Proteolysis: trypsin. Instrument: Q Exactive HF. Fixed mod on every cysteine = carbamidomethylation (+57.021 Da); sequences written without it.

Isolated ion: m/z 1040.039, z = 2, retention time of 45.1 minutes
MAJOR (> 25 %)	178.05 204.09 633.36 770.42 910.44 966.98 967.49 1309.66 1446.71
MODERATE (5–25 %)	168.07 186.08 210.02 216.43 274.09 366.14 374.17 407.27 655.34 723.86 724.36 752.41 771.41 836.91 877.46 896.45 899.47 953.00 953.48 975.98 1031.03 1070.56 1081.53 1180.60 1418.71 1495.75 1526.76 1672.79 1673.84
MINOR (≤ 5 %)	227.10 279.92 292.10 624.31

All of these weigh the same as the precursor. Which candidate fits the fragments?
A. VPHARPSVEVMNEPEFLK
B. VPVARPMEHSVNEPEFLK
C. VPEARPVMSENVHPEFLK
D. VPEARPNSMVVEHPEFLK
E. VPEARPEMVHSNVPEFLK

D (VPEARPNSMVVEHPEFLK).

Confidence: 99%
Identified fragments: int(PE) = 227.10 | int(PEF) = 374.17 | y3 = 407.27 | y5 = 633.36 | b12++ = 655.34 | b13++ = 723.86 | y6-H2O = 752.41 | y6 = 770.42 | b15++ = 836.91 | y15++ = 877.46 | y7 = 899.47 | b16++ = 910.44 | b17++ = 966.98 | b17++ 13C = 967.49 | precursor-H2O++ = 1031.03 | b10 = 1081.53 | b11 = 1180.60 | b12 = 1309.66 | b13 = 1446.71 | y13 = 1526.76 | b15 = 1672.79